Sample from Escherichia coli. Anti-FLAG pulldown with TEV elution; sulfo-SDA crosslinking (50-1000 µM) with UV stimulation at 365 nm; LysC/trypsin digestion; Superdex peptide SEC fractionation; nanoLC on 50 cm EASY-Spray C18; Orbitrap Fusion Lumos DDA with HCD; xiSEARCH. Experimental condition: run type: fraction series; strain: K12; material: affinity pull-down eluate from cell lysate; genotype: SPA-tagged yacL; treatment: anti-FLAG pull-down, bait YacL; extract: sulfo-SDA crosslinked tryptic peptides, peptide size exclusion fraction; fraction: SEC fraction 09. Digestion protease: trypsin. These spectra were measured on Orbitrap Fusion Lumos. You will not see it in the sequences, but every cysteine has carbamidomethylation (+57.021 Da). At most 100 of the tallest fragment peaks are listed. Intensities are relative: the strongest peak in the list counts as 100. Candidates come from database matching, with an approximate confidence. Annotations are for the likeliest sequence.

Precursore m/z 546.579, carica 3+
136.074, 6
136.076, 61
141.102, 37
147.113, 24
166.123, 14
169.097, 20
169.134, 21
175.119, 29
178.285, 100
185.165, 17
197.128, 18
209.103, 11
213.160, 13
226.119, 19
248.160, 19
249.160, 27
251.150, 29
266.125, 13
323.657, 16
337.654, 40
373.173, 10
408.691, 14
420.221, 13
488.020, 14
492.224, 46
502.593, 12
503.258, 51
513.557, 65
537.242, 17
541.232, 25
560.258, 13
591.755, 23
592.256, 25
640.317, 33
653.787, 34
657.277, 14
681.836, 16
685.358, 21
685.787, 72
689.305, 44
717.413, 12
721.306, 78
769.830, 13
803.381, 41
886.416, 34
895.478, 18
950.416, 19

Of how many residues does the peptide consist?
14 amino acid residues.

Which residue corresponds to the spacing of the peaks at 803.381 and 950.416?
Peak-to-peak difference 147.035; matches methionine (M) with oxidation, residue mass 147.035.

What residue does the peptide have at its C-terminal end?
R (arginine).

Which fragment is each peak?
175.119 [y1+ +R] | 503.258 [y4+ +AQE] | 640.317 [y5+ +H] | 803.381 [y6+ +Y] | 950.416 [y7+ +M[Oxidation]] | 541.232 [y8++ +M] | 591.755 [y9++ +T] | 657.277 [y10++ +M] | 685.787 [y11++ +G] | 721.306 [y12++ +A] | 769.830 [y13++ +P] | 513.557 [y13+++] | 197.128 [b2+ +VP] | 886.416 [y7-CH4SO+] | 653.787 [y11-CH4SO++] | 689.305 [y12-CH4SO++] | 169.134 [a2+] | 226.119 [int(PAG)] | 136.076 [imm(Y)] | 592.256 [y9++ isotope]

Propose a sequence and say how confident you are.
- VPAGMTMM[Oxidation]YHAQER [high, 95%]